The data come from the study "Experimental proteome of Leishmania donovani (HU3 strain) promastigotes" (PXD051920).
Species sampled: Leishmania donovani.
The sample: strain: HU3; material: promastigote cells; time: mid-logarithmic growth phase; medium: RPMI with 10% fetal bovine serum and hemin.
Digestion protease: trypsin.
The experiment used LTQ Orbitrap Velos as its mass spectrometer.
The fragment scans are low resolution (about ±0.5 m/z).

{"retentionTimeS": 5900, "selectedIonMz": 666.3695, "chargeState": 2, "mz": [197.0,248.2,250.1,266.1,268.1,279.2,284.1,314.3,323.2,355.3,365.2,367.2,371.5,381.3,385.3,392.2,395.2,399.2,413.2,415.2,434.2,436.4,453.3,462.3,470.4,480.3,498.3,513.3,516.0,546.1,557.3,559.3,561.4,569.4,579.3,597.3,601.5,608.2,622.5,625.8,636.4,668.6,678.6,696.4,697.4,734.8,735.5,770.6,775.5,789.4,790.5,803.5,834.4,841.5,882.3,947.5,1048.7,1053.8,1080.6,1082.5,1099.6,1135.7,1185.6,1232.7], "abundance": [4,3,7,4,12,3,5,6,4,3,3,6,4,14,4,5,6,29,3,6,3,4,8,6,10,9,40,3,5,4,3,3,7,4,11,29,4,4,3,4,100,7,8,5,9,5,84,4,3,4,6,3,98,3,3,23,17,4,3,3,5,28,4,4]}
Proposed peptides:
  VPSTLVVPSSMSK (prob. 99%)
Explained intensity: 69% | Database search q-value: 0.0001 | Measured neutral mass: 1330.724 Da | Order not fixed by the main ion series: P8-S10, M11-S12
Assignments:
| m/z | ion |
|---|---|
| 365.2 | y3 |
| 636.4 | y6 |
| 735.5 | y7 |
| 834.4 | y8 |
| 947.5 | y9 |
| 1048.7 | y10 |
| 1135.7 | y11 |
| 1232.7 | y12 |
| 284.1 | b3 |
| 385.3 | b4 |
| 498.3 | b5 |
| 597.3 | b6 |
| 696.4 | b7 |
| 1185.6 | b12 |
| 434.2 | y4-H2O |
| 266.1 | b3-H2O |
| 367.2 | b4-H2O |
| 480.3 | b5-H2O |
| 579.3 | b6-H2O |
| 678.6 | b7-H2O |
| 775.5 | b8-H2O |
| 1080.6 | b11-H2O |
| 470.4 | a5 |
| 569.4 | a6 |